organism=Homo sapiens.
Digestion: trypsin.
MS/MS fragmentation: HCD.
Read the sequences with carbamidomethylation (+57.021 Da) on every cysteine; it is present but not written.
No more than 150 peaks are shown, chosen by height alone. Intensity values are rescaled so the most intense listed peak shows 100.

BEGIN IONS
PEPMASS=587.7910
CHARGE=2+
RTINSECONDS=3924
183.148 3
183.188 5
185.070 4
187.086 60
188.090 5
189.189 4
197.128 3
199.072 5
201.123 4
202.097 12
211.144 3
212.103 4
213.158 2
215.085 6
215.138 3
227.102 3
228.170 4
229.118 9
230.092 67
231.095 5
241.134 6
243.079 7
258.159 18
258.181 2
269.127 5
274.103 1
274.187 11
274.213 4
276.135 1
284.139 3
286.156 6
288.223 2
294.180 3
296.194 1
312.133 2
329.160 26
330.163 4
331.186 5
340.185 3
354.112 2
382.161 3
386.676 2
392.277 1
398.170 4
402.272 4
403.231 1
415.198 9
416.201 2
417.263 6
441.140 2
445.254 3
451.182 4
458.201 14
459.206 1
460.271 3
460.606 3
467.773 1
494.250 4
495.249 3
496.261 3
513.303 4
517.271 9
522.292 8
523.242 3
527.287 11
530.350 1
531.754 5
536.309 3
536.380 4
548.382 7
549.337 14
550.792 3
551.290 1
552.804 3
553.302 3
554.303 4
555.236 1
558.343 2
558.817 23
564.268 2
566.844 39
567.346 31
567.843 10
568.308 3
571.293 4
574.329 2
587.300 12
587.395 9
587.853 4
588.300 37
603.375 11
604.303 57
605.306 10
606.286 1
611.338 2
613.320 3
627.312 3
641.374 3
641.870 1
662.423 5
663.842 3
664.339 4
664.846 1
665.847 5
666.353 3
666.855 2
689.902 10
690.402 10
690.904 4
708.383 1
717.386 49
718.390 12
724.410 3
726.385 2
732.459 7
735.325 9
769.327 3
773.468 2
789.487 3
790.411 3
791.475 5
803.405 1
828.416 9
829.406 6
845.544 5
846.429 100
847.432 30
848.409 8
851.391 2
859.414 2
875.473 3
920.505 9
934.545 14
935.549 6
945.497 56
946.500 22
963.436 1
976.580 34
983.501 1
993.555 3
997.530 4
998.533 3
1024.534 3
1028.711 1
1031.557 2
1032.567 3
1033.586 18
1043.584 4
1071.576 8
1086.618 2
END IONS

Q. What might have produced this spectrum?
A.
1. (carb)-WVEISNEVR, 0.90

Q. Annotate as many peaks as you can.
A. 201.12: internal-IS, 202.10: a1, 229.12: internal-VE, 230.09: b1, 231.10: b1+i, 274.19: y2, 329.16: b2, 330.16: internal-EIS, 403.23: y3, 458.20: b3, 459.21: b3+i, 517.27: y4, 604.30: y5, 605.31: y5+i, 717.39: y6, 718.39: y6+i, 828.42: y7-18, 829.41: y7-17, 846.43: y7, 847.43: y7+i, 945.50: y8, 946.50: y8+i

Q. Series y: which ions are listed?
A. y2, y3, y4, y5, y6, y7 and y8.

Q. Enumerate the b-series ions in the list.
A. b1, b2 and b3.